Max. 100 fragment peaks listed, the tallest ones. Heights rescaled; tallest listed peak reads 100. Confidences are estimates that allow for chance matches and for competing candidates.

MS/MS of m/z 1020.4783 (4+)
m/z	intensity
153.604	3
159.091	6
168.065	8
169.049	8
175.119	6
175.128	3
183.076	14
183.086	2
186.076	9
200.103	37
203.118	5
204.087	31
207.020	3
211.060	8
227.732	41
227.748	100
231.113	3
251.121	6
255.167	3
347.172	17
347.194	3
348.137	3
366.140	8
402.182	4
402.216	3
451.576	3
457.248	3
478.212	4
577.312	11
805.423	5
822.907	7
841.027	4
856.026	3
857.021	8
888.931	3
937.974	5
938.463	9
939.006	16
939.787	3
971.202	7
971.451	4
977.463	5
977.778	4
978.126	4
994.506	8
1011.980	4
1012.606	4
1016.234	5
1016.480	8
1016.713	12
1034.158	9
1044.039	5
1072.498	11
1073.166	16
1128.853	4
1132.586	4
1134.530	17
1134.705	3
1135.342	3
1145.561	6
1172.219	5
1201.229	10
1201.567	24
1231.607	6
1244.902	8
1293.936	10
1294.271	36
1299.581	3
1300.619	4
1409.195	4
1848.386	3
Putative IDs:
1. AQFMSLWDGLDTDHSC[Carbamidomethyl]QVIVMGATNRPQDLDSAIMR, 0.90
Modifications: carbamidomethylation on C16
Chemical formula: C172H272N50O57S4
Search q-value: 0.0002
Observed mass: 4077.884 Da
Ions assigned: y1 (175.119); y5 (577.312); y7 (805.423); y10 (1145.561); y15^2+ (822.907); y18^2+ (994.506); y19^2+ (1044.039); y22^2+ (1231.607); y26^3+ (977.463); y28^3+ (1034.158); y29^3+ (1072.498); y30^3+ (1134.530); y31^3+ (1172.219); y32^3+ (1201.229); y33^3+ (1244.902); y34^3+ (1293.936); b2 (200.103); b3 (347.172); b4 (478.212); y3-NH3 (402.216); b2-NH3 (183.076); imm(W) (159.091); y32^3+ M+1 (1201.567); y34^3+ M+1 (1294.271)

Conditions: Protein digestion was performed with trypsin. MS/MS fragmentation: HCD.